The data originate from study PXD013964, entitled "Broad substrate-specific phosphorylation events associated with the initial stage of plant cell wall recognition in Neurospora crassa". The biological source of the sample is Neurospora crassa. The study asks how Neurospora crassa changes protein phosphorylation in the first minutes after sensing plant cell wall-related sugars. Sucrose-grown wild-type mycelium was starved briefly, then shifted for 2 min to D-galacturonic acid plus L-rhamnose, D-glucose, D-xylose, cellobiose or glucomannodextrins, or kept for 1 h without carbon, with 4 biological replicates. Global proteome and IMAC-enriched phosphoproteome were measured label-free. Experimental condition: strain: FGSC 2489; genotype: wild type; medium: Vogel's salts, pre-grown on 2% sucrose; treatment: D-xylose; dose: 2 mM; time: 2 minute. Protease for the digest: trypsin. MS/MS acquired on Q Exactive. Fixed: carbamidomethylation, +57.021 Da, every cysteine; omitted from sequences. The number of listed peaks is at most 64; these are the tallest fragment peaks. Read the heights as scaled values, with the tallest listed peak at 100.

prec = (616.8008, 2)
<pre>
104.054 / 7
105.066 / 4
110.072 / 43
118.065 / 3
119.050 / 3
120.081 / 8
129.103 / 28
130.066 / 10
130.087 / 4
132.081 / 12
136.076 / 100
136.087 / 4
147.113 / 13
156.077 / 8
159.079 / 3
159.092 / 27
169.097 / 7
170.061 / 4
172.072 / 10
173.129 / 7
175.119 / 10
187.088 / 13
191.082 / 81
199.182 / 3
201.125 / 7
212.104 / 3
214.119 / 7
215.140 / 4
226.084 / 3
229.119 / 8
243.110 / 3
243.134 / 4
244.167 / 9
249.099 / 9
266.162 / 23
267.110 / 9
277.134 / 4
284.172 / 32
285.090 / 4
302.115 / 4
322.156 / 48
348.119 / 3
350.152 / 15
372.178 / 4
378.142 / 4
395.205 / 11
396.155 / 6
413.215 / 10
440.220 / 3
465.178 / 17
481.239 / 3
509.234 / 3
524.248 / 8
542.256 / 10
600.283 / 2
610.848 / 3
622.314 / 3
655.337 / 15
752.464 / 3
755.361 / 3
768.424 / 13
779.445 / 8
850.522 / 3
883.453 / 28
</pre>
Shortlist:
#1 YWDIIEEHK (prob. 99%)
Modified residues: none
Molecular formula: C58H81N13O17
Precursor mass error: -0.2 ppm
Cleavages seen: 7 of 8
Protein match: Acetyl-coenzyme A synthetase (acu-5, P16929)
Residues: 358-366
Measured neutral mass: 1231.587 Da
Ions assigned:
147.113 → y1
284.172 → y2
413.215 → y3
542.256 → y4
655.337 → y5
768.424 → y6
883.453 → y7
350.152 → b2
465.178 → b3
129.103 → y1-18
130.087 → y1-17
266.162 → y2-18
395.205 → y3-18
524.248 → y4-18
322.156 → a2
201.125 → int. DI-28
215.140 → int. IE-28
229.119 → int. DI
243.134 → int. IE
249.099 → int. EH-18
267.110 → int. EH
302.115 → int. WD
372.178 → int. IEE
378.142 → int. EEH-18
396.155 → int. EEH
509.234 → int. IEEH
110.072 → imm H
136.076 → imm Y
159.092 → imm W